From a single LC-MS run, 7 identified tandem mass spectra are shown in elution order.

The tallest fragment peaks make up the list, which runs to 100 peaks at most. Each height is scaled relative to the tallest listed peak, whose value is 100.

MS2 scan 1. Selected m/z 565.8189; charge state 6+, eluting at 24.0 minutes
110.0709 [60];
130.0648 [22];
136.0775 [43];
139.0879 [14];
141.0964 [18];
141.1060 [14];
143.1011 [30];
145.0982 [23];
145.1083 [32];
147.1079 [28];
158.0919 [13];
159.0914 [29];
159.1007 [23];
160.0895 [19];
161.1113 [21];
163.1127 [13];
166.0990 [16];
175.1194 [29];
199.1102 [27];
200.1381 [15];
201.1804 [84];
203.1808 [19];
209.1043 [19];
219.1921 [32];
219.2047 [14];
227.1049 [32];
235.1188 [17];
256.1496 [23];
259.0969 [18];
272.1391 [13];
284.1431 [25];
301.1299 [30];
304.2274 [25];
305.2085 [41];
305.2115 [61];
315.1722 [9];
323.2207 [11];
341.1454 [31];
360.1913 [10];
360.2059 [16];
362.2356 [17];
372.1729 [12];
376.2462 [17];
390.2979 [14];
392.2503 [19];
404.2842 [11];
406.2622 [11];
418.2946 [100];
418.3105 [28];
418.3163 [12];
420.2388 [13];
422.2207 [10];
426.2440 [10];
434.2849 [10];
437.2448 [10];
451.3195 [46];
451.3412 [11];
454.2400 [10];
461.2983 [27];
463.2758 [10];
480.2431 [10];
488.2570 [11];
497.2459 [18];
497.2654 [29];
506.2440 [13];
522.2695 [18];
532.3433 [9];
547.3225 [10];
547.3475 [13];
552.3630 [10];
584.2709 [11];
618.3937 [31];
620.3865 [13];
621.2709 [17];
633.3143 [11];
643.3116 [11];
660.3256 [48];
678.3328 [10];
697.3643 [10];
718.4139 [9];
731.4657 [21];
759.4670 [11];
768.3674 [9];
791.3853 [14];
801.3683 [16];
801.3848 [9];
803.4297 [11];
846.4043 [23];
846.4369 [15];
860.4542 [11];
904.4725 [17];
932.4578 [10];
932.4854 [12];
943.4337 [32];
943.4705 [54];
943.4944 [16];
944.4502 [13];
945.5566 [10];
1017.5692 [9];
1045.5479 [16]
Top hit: [iTRAQ8plex]-IPENIVK[iTRAQ8plex]PHDRDPTLIPWYHANR
Chance of being right: 0.90
Next best: nothing close
Mass error: +2.3 ppm; Explained intensity: 26%; Bonds covered: 7 of 22; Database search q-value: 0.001
Peak labels: H immonium = 110.0709 | Y immonium = 136.0775 | y1-NH3+ = 158.0919 | W immonium = 159.0914 | y1+ = 175.1194 | y2-NH3+ = 272.1391 | int PEN = 341.1454 | y3+ = 360.2059 | a1+ = 390.2979 | b1+ = 418.2946 | y4-NH3+ = 480.2431 | y4+ = 497.2654 | y5-NH3+ = 643.3116 | y5+ = 660.3256 | y6+ = 846.4043 | y7+ = 943.4705 | b11-H2O++ = 945.5566

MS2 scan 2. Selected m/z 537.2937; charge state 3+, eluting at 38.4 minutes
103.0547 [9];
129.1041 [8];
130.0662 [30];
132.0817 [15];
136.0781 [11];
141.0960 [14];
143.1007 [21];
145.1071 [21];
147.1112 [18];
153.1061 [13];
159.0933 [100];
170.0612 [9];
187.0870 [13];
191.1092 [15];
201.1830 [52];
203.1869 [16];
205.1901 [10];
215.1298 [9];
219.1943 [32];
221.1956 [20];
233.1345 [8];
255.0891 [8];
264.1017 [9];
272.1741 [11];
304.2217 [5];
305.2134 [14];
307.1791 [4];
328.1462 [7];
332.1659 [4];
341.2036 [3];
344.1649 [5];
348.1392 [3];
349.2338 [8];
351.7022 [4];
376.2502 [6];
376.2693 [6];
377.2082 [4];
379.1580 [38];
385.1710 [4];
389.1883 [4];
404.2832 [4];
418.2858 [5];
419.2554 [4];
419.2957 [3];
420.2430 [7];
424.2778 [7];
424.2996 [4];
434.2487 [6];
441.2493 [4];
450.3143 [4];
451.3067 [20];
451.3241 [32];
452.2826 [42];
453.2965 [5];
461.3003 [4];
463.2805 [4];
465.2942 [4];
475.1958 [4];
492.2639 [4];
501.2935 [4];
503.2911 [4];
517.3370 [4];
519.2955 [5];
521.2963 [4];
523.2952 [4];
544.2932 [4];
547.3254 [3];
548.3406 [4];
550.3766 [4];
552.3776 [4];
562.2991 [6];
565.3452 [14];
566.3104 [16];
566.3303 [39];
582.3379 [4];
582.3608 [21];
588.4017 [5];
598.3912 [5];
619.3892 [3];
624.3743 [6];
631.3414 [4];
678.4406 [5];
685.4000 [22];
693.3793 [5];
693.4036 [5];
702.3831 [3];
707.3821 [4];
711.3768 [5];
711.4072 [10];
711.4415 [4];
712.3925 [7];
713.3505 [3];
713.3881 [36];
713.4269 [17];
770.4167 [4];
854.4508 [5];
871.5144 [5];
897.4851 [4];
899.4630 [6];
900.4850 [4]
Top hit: [iTRAQ8plex]-FNFWEMK[iTRAQ8plex]
Chance of being right: 0.98
Next best: nothing close
Mass error: +0.5 ppm; Explained intensity: 31%; Bonds covered: 6 of 6; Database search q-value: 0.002
Peak labels: W immonium = 159.0933 | whole tag = 305.2134 | a1+ = 424.2778 | y1+ = 451.3241 | b1+ = 452.2826 | b2+ = 566.3303 | y2+ = 582.3608 | a3+ = 685.4000 | y3-H2O+ = 693.3793 | y3+ = 711.4072 | b3+ = 713.3881 | y4+ = 897.4851 | b4+ = 899.4630

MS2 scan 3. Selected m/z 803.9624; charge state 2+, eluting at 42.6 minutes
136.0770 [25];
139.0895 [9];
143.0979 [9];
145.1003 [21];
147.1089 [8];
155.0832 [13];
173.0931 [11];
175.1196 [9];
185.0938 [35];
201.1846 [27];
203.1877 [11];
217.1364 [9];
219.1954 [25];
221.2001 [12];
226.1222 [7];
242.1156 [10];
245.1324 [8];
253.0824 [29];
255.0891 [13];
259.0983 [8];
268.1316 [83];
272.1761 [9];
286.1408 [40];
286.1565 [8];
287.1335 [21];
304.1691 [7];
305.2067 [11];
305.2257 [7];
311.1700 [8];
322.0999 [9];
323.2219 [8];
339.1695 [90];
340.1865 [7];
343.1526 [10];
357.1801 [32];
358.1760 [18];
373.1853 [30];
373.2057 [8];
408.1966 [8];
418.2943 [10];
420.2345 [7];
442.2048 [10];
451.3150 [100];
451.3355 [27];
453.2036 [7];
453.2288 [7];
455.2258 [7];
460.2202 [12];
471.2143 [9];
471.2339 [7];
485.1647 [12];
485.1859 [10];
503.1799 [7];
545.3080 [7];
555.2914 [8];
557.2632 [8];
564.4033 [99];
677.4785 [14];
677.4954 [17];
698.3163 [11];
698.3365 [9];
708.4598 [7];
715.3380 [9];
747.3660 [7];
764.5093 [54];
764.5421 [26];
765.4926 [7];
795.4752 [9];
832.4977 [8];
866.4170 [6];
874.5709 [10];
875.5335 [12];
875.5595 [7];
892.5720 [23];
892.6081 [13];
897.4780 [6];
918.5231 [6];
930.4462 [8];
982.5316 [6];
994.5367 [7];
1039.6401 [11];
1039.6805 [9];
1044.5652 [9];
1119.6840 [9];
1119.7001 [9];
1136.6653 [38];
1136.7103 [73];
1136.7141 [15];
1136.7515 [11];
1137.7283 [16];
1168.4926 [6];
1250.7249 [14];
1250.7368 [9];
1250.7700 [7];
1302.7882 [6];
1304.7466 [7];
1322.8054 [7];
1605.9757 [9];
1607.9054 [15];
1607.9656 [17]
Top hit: [Acetyl]-AATANPFQSILK[iTRAQ8plex]
Chance of being right: 0.99
Next best: nothing close
Mass error: +4.3 ppm; Explained intensity: 49%; Bonds covered: 10 of 11; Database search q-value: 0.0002; Taxon: Arachis hypogaea
Peak labels: int AT = 173.0931 | b2+ = 185.0938 | b3-H2O+ = 268.1316 | b3+ = 286.1408 | int TAN = 287.1335 | b4-H2O+ = 339.1695 | b4+ = 357.1801 | int PFQ = 373.1853 | y1+ = 451.3150 | b5-H2O+ = 453.2036 | int PFQS = 460.2202 | b5+ = 471.2143 | y2+ = 564.4033 | y3+ = 677.4785 | b7-NH3+ = 698.3163 | b7+ = 715.3380 | y4+ = 764.5093 | y5-H2O+ = 874.5709 | y5-NH3+ = 875.5595 | y5+ = 892.5720 | b9+ = 930.4462 | y6+ = 1039.6401 | y7-NH3+ = 1119.6840 | y7+ = 1136.7103 | y8+ = 1250.7368 | y9-NH3+ = 1304.7466

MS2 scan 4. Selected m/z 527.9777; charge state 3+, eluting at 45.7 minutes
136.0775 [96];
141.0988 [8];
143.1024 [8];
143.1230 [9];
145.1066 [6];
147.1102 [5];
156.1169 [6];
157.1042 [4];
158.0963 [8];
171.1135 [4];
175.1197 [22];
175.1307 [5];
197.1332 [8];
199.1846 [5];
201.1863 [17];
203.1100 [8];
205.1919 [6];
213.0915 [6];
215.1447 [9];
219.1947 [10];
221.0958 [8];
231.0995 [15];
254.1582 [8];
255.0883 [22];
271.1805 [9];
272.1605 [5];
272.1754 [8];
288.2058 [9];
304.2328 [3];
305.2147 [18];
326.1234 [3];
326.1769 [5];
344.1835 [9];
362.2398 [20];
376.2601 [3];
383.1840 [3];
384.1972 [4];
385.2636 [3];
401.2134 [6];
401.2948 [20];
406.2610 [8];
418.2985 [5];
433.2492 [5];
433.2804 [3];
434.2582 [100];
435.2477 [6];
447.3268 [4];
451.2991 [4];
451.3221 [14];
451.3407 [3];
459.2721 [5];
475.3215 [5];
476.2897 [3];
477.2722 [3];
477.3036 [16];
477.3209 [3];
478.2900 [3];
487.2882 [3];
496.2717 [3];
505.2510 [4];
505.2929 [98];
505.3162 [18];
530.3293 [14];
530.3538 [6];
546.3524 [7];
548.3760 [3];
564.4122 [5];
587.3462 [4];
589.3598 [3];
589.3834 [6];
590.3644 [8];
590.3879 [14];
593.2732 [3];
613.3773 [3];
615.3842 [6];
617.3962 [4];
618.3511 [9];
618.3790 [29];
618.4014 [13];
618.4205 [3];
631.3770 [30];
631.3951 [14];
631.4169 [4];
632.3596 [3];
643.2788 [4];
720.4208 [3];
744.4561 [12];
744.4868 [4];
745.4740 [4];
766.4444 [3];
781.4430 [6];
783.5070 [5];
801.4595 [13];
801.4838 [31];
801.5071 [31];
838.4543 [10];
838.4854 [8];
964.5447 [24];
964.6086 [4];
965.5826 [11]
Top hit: [iTRAQ8plex]-EAIYGLTEILR
Chance of being right: 0.99
Next best: nothing close
Mass error: +2.0 ppm; Explained intensity: 54%; Bonds covered: 10 of 10; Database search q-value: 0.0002
Peak labels: Y immonium = 136.0775 | int GL = 171.1135 | y1+ = 175.1197 | int TE = 231.0995 | y2-NH3+ = 271.1805 | int GLT = 272.1605 | y2+ = 288.2058 | whole tag = 305.2147 | int LTE = 344.1835 | y3+ = 401.2948 | a1+ = 406.2610 | b1+ = 434.2582 | a2+ = 477.3036 | b2-H2O+ = 487.2882 | b2+ = 505.2929 | y4+ = 530.3293 | a3+ = 590.3879 | y5-H2O+ = 613.3773 | b3+ = 618.3790 | y5+ = 631.3770 | y6+ = 744.4561 | b4+ = 781.4430 | y7+ = 801.4838 | b5+ = 838.4543 | y8+ = 964.5447

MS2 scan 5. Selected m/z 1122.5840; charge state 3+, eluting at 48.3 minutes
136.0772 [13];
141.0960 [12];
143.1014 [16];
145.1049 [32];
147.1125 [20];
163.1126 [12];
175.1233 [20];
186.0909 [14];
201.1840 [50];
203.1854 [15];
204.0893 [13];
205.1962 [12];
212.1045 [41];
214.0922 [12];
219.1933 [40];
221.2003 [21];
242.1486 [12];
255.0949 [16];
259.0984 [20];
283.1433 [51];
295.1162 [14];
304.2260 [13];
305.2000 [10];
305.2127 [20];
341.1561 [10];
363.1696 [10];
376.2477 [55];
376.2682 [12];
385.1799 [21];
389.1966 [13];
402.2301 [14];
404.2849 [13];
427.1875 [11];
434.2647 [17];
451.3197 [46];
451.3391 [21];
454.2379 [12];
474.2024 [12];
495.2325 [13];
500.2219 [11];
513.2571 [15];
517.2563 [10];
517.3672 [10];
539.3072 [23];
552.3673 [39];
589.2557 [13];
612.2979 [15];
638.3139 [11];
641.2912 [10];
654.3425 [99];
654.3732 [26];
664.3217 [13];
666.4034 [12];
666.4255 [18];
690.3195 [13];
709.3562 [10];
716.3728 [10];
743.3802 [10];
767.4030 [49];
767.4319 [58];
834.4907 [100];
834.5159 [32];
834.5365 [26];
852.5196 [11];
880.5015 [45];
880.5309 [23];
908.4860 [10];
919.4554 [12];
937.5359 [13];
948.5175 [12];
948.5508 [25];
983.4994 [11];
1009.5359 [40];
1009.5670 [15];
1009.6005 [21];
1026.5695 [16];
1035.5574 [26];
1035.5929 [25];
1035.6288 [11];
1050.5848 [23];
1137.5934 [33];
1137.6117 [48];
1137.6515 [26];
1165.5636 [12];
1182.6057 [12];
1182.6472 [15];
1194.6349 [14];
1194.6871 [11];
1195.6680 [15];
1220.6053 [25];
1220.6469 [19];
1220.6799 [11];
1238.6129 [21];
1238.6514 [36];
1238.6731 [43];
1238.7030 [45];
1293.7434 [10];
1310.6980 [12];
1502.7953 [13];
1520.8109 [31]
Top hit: [iTRAQ8plex]-AYDLLEQTPNAFM[Oxidation]LQQFSNPANTK[iTRAQ8plex]
Chance of being right: 0.99
Next best: nothing close
Mass error: +2.3 ppm; Explained intensity: 35%; Bonds covered: 17 of 23; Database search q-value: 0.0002
Peak labels: Y immonium = 136.0772 | whole tag = 305.2127 | b1+ = 376.2477 | y1+ = 451.3197 | b2+ = 539.3072 | y2+ = 552.3673 | b3+ = 654.3425 | y3+ = 666.4034 | b4+ = 767.4319 | y5+ = 834.4907 | b5+ = 880.5015 | y6+ = 948.5508 | b6+ = 1009.5359 | y7+ = 1035.5574 | b7+ = 1137.6117 | y8+ = 1182.6472 | b8-H2O+ = 1220.6469 | b8+ = 1238.6514 | y9+ = 1310.6980 | b11-H2O+ = 1502.7953 | b11+ = 1520.8109

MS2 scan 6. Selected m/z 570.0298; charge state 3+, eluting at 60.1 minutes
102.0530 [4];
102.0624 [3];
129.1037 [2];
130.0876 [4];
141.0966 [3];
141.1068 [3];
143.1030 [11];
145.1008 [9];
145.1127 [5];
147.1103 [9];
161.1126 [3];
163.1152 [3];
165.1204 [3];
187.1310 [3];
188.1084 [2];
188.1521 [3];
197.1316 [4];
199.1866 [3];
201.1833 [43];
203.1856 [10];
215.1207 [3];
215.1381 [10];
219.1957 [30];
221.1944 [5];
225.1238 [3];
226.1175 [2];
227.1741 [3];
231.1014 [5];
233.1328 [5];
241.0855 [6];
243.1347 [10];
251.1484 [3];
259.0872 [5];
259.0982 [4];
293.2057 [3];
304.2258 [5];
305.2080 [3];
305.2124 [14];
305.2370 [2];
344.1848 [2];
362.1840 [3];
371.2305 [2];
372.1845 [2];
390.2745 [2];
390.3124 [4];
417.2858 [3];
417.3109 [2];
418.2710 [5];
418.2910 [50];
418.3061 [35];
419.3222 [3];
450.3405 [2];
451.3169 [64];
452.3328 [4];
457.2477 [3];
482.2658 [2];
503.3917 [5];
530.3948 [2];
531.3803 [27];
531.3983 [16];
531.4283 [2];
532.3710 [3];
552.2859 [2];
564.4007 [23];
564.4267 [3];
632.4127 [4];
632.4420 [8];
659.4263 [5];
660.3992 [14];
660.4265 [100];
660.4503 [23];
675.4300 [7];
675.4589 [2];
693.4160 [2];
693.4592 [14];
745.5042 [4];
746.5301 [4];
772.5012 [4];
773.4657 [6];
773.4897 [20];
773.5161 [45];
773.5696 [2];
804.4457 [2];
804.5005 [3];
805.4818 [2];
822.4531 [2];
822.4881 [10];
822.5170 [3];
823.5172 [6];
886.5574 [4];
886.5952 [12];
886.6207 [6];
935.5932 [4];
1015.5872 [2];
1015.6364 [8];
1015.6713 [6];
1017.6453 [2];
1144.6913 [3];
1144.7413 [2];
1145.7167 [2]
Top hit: [iTRAQ8plex]-LLELLEELK[iTRAQ8plex]
Chance of being right: 0.99
Next best: nothing close
Mass error: +1.9 ppm; Explained intensity: 45%; Bonds covered: 8 of 8; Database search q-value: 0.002
Peak labels: int LE-CO = 215.1381 | int LE-H2O = 225.1238 | int LL = 227.1741 | int LE = 243.1347 | whole tag = 305.2124 | b1+ = 418.2910 | y1+ = 451.3169 | a2+ = 503.3917 | b2+ = 531.3803 | y2+ = 564.4007 | b3+ = 660.4265 | y3-H2O+ = 675.4300 | b4+ = 773.5161 | y4+ = 822.4881 | b5+ = 886.5952 | b6+ = 1015.6364 | b7+ = 1144.6913

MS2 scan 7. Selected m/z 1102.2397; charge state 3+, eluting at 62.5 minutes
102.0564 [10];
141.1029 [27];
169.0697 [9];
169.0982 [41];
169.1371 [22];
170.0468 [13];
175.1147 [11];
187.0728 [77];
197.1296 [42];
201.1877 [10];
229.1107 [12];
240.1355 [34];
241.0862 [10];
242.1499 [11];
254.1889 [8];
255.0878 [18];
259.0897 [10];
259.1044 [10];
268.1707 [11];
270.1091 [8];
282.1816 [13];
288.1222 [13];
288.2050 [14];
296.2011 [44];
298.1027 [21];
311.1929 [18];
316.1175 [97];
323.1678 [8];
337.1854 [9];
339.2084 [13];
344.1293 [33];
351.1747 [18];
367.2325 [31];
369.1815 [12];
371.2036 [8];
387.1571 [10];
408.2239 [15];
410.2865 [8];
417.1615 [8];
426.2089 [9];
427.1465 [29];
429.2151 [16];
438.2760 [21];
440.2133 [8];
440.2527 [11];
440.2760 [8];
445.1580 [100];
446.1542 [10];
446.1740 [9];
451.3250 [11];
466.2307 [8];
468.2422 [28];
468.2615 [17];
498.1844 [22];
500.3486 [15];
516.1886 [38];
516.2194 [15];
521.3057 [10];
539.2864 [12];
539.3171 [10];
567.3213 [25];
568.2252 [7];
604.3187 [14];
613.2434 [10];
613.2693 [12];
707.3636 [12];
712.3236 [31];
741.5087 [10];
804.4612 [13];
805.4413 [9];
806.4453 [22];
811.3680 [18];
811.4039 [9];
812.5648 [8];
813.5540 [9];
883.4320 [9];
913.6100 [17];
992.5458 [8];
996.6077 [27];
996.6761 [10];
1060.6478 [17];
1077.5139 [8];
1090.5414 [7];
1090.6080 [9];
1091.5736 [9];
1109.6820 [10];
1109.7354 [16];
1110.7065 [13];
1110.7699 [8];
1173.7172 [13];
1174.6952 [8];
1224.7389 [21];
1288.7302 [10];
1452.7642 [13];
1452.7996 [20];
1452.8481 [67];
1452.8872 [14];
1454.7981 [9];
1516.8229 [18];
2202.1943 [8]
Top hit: [Acetyl]-SGEEAPVVAAEPAAPAIGEPMDIM[Oxidation]TALQLVLR
Chance of being right: 0.90
Next best: nothing close
Mass error: +7.3 ppm; Explained intensity: 43%; Bonds covered: 14 of 31; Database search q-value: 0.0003; Taxon: Arachis hypogaea
Peak labels: a1+ = 102.0564 | b2+ = 187.0728 | int PAA = 240.1355 | int VAA = 242.1499 | int PAI = 282.1816 | a3+ = 288.1222 | y2+ = 288.2050 | int PVV = 296.2011 | b3-H2O+ = 298.1027 | b3+ = 316.1175 | int PMD = 344.1293 | int AAEP = 369.1815 | int PAAPA = 408.2239 | a4+ = 417.1615 | b4-H2O+ = 427.1465 | int PVVAA = 438.2760 | b4+ = 445.1580 | b5-H2O+ = 498.1844 | y4+ = 500.3486 | b5+ = 516.1886 | b6+ = 613.2434 | b7+ = 712.3236 | y6+ = 741.5087 | b8+ = 811.3680 | y18++ = 992.5458 | y10+ = 1173.7172 | y11-CH4SO+ = 1224.7389 | y11+ = 1288.7302 | y13+ = 1516.8229

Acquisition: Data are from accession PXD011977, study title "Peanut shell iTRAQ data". Biological source: Arachis hypogaea. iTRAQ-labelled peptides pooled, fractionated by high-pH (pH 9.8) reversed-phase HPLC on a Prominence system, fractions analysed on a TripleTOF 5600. Experimental condition: run type: fraction series; material: shell; extract: high-pH reversed-phase peptide fraction; itraq channels: mixed treatment conditions. Cleavage enzyme: trypsin. The instrument in this experiment was TripleTOF 5600.